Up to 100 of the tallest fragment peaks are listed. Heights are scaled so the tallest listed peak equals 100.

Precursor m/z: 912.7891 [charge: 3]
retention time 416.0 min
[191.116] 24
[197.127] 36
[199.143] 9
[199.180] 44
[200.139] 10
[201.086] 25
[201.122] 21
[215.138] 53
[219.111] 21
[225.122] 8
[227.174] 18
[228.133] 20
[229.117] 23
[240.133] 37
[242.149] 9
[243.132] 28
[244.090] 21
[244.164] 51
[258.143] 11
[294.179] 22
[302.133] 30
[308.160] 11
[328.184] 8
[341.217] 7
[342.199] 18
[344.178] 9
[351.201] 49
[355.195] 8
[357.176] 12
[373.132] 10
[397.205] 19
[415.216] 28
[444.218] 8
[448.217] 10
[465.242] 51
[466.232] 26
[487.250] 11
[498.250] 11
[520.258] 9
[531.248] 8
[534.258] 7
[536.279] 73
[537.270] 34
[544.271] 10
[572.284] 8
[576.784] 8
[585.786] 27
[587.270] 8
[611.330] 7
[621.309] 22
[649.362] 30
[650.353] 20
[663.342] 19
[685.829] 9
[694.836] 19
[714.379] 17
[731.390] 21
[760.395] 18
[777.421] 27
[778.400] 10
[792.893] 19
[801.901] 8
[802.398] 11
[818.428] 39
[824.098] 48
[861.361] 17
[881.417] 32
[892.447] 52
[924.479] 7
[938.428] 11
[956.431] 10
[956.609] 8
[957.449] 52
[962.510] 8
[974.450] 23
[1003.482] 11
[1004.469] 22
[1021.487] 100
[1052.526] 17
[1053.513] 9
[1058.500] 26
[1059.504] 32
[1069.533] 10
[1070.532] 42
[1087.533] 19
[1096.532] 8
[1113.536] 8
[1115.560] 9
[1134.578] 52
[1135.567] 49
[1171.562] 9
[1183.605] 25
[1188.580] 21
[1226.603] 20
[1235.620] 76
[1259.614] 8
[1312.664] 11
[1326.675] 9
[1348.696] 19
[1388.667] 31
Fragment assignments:
* 294.179 = y2
* 351.201 = y3
* 465.242 = y4
* 536.279 = y5
* 649.362 = y6
* 777.421 = y7
* 892.447 = y8
* 1021.487 = y9
* 1134.578 = y10
* 1235.620 = y11
* 1348.696 = y12
* 258.143 = b2
* 444.218 = b3
* 531.248 = b4
* 861.361 = b7
* 974.450 = b8
* 1087.533 = b9
* 544.271 = b9++
* 1188.580 = b10
* 1259.614 = b11
* 1388.667 = b12
* 694.836 = b12++
* 801.901 = b14++
* 448.217 = y4-NH3
* 760.395 = y7-NH3
* 1003.482 = y9-H2O
* 1004.469 = y9-NH3
* 240.133 = b2-H2O
* 956.431 = b8-H2O
* 1069.533 = b9-H2O
* 1171.562 = b10-NH3
* 585.786 = b10-H2O++
* 621.309 = b11-H2O++
* 685.829 = b12-H2O++
* 792.893 = b14-H2O++
* 197.127 = internal LT-H2O
* 200.139 = internal NI-CO
* 201.086 = internal AE
* 215.138 = internal LT
* 225.122 = internal EI-H2O
* 228.133 = internal NI
* 242.149 = internal QI
* 243.132 = internal EI
* 244.090 = internal EN
* 302.133 = internal TAE
* 341.217 = internal NIL
* 344.178 = internal EIT
* 357.176 = internal ENI
* 373.132 = internal EDQ
* 415.216 = internal LTAE
* 802.398 = b14++ 13C
Sequence: EKWSSENILTAEITIEDQIANGFK - 90%
Error: -7.3 ppm
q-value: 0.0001
Stretches of unproven order: E1-K2, S5-N7, F23-K24
Probably co-isolated: IIDEGGLVNDSIVVELINENLDQPK, charge 3, m/z 912.82; its peaks: b2 227.174, y2 244.164, b3 342.199, y4 487.250, b11 1113.536, y11 1312.664

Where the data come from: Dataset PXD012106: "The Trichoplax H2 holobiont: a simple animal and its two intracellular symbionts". Biological source: Trichoplax sp. H2. Sample details: material: whole animals. The protease here was trypsin. Instrument used: Q Exactive. Fragmentation used: HCD.